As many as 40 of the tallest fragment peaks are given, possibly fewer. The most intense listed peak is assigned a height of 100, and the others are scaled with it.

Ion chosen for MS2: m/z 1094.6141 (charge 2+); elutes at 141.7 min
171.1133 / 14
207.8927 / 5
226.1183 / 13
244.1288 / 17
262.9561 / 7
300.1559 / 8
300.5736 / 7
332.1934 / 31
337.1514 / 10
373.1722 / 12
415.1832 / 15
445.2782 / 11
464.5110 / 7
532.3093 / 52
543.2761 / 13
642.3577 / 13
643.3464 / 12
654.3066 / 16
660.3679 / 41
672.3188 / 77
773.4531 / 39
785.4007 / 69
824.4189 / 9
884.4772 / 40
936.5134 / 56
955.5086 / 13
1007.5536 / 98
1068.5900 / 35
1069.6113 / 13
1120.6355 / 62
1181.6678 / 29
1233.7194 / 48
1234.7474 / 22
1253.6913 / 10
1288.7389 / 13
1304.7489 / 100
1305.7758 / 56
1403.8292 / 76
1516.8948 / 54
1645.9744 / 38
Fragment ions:
  332.1934 y3
  445.2782 y4
  532.3093 y5
  660.3679 y6
  773.4531 y7
  936.5134 y8
  1007.5536 y9
  1120.6355 y10
  1233.7194 y11
  1304.7489 y12
  1403.8292 y13
  1516.8948 y14
  1645.9744 y15
  171.1133 b2
  300.1559 b3
  415.1832 b4
  543.2761 b5
  672.3188 b6
  785.4007 b7
  884.4772 b8
  955.5086 b9
  1068.5900 b10
  1181.6678 b11
  642.3577 y6-18
  643.3464 y6-17
  654.3066 b6-18
  244.1288 int DK
  373.1722 int EDK
Match: GLEDKEIVALIAYLQSLGQK, very strong, 99%
Calculated mass: 2187.2151 Da; Backbone bonds with an ion: 16 of 19; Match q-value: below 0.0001; From protein: cytochrome-c oxidase (B9G79_06255, A0A1Z3N6X3); Position in protein: 683-702; Protein's organism: Bdellovibrio bacteriovorus; Order not shown by the fragments: G1-L2, G18-K20

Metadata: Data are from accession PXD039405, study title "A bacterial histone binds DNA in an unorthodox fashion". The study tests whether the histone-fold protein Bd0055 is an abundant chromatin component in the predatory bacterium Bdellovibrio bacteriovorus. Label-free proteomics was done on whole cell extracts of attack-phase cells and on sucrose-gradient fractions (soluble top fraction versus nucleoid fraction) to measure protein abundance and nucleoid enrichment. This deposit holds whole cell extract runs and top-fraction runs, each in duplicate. Sample details: organism: Bdellovibrio bacteriovorus; material: cells; extract: whole cell extract; method: Q Exactive, HCD, 120 min gradient. Digestion protease: trypsin. Note that fragmentation was by HCD.